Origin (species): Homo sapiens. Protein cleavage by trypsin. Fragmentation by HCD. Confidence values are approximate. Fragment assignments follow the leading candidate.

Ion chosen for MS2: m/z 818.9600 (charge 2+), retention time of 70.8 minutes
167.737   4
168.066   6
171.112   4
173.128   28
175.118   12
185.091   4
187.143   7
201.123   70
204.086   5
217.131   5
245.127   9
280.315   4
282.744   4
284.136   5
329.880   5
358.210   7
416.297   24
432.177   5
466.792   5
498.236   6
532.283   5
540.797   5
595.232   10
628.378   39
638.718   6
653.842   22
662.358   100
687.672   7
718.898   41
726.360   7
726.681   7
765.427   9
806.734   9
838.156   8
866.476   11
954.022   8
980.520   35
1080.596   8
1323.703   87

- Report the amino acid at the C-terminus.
  Arginine [R].

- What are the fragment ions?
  {"y1 +R": 175.12, "y3 +KL": 416.30, "y5 +PD": 628.38, "y6 +H": 765.43, "y7 +T": 866.48, "y8 +N": 980.52, "y11 +PFV": 1323.70, "y11^2": 662.36, "y12^2 +L": 718.90, "b2 +TV": 201.12, "y11-17^2": 653.84, "a2": 173.13, "int(PF-28)": 217.13, "int(PF)": 245.13, "int(LPF)": 358.21}

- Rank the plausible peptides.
  TVLPFVNTHPDKLR
Chance of being right: 99%

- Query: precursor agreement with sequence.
  From the calculated m/z, 818.9621, an error of -2.6 ppm follows.

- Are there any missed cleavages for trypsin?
  The number of missed sites is 1: after K12.

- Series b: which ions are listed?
  b2.

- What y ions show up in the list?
  y1, y3, y5, y6, y7, y8, y11 and y12.